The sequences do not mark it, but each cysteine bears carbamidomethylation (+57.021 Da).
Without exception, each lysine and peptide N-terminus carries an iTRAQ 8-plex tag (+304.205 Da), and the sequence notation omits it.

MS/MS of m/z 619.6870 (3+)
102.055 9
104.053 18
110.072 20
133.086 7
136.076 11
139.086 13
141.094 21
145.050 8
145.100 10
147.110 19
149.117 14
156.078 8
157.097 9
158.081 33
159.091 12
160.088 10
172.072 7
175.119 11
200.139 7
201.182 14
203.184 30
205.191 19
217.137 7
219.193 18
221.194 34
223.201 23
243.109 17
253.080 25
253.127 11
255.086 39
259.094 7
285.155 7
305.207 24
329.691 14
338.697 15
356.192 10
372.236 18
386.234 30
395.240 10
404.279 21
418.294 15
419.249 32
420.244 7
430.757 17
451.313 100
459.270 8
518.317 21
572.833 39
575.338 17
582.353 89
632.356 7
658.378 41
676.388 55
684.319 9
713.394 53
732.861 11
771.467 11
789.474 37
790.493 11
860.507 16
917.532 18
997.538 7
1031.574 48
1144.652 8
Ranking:
- NVGTIAGNLMMK | 99%
Precursor mass error: -4.4 ppm
Intensity explained: 47%
From protein: Xanthine dehydrogenase (C7M84_013571, A0A3R7NW33)
Precursor neutral mass: 1856.039 Da
Order not fixed by the main ion series: none
Labelled peaks: 451.313 -> y1, 582.353 -> y2, 713.394 -> y3, 997.538 -> y6, 419.249 -> b1, 518.317 -> b2, 575.338 -> b3, 676.388 -> b4, 789.474 -> b5, 860.507 -> b6, 917.532 -> b7, 1031.574 -> b8, 1144.652 -> b9, 658.378 -> b4-H2O, 771.467 -> b5-H2O, 157.097 -> internal-VG, 172.072 -> internal-GN, 243.109 -> internal-AGN, 285.155 -> internal-GNL, 356.192 -> internal-IAGN, 104.053 -> Imm-M

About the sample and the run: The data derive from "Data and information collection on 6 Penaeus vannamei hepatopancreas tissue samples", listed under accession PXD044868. Species sampled: Penaeus vannamei. The sample: material: hepatopancreas; treatment: white spot syndrome virus infection; time: 12 h post infection. The digesting enzyme was trypsin. Mass spectrometer used: Q Exactive HF.